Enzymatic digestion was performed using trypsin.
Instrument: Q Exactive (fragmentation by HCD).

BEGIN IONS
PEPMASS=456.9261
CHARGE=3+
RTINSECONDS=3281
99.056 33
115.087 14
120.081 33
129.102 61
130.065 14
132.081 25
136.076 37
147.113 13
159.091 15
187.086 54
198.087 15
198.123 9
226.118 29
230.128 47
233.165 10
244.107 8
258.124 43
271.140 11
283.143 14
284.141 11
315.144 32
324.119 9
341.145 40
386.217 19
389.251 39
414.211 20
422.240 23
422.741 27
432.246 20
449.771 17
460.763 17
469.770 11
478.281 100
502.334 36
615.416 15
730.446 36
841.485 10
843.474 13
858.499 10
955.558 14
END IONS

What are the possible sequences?
AWGVPQDLIK(+114.04)K (secure)

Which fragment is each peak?
y(1)-H2O at 129.102; y(1) at 147.113; Imm-W at 159.091; internal PQ-CO at 198.123; internal PQ at 226.118; a(2) at 230.128; internal WG at 244.107; b(2) at 258.124; b(3) at 315.144; internal PQD at 341.145; a(4) at 386.217; y(2) at 389.251; b(4) at 414.211; y(7)-NH3++ at 469.770; y(7)++ at 478.281; y(3) at 502.334; y(4) at 615.416; y(5) at 730.446; y(6)-NH3 at 841.485; y(6) at 858.499; y(7) at 955.558

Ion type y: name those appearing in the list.
y1, y2, y3, y4, y5, y6 and y7.

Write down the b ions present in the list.
b2, b3 and b4.

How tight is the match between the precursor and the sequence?
The theoretical value, m/z 456.9260, yields a relative error of +0.2 ppm.

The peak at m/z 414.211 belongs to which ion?
You are looking at b(4) at m/z 414.211, which corresponds to the first 4 residues (AWGV), charge 1+.